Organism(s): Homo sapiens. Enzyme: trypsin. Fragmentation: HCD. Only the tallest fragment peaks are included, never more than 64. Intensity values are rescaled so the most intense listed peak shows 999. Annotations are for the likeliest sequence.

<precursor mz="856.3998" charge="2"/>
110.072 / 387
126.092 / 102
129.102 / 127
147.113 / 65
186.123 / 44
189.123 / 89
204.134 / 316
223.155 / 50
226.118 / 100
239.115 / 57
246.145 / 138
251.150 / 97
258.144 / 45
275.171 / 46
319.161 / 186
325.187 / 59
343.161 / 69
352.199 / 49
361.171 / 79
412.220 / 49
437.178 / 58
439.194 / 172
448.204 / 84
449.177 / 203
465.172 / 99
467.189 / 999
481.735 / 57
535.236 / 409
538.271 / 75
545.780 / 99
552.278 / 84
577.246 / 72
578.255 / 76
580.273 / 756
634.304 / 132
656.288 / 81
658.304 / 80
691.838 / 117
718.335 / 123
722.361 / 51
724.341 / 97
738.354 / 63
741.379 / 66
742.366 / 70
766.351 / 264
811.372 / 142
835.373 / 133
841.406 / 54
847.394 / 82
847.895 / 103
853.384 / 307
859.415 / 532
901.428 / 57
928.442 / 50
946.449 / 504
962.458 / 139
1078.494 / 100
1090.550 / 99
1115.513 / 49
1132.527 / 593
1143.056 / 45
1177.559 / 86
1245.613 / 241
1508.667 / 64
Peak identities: 147.113 = y1; 204.134 = y2; 319.161 = y3; 448.204 = y4; 535.236 = y5; 634.304 = y6; 859.415 = y8; 946.449 = y9; 1132.527 = y10; 1245.613 = y11; 691.838 = y12^2; 742.366 = y13^2; 467.189 = b4; 580.273 = b5; 766.351 = b6; 853.384 = b7; 1078.494 = b9; 1177.559 = b10; 1508.667 = b13; 129.102 = y1-18; 186.123 = y2-18; 841.406 = y8-18; 928.442 = y9-18; 449.177 = b4-18; 835.373 = b7-18; 439.194 = a4; 552.278 = a5; 738.354 = a6; 847.394 = precursor-18^2; 223.155 = internal HL-28; 226.118 = internal PQ; 239.115 = internal TH; 251.150 = internal HL; 325.187 = internal PQV; 352.199 = internal THL; 412.220 = internal SPQV; 656.288 = internal PQVSED; 110.072 = H immonium; 847.895 = precursor-18^2 isotope
Ranking:
* [+42.0106]-GETHLWSPQVSEDGK - 99%
Molecular formula: C74H110N20O27 | Theoretical neutral mass: 1710.7849 Da | Share of listed intensity explained: 79% | Species: Homo sapiens | Precursor neutral mass: 1710.785 Da